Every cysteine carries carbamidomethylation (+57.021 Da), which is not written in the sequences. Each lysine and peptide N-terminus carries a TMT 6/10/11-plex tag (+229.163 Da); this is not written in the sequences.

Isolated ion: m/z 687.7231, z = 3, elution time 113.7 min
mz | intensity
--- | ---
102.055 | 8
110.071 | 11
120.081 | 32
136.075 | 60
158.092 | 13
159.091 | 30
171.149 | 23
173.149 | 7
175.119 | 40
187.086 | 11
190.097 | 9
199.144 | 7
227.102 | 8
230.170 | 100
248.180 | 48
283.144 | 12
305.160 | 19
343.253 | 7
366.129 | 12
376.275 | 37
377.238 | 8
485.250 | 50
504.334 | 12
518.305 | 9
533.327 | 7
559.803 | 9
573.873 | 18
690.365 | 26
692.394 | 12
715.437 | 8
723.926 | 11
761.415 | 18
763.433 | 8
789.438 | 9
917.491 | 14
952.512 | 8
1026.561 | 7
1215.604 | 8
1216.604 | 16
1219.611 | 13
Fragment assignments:
y1+	376.275
y7++	559.803
b1+	343.253
b4+	715.437
immonium E	102.055
intact tag	230.170
Potential peptides:
#1 LQLMVEERDDLNK (prob. 90%)
Matched intensity: 22% | Cleavages seen: 4 of 12 | Protein: GRIP and coiled-coil domain-containing protein 2 (Gcc2, Q8CHG3) | Position in protein: 722-734 | Organism: Mus musculus | Residues the ladder does not order: Q2-M4, V5-E6, E7-N12
Another precursor seems to contribute: SPFEVQVGPEAGMQK, 3+, precursor 688.04. Ions: y2+ 504.334, b4+ 690.365, y4+ 692.394, y5+ 763.433, b5+ 789.438, b6+ 917.491

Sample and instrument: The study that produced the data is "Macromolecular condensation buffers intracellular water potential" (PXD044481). The sample was prepared from Mus musculus. Sample conditions: material: primary lung fibroblasts; tmt channels: control, hypoosmotic, hyperosmotic, low temperature, high temperature (duplicates) mixed in one run. The proteins underwent trypsin digestion. For these measurements the instrument was Q Exactive and fragmentation was done by HCD.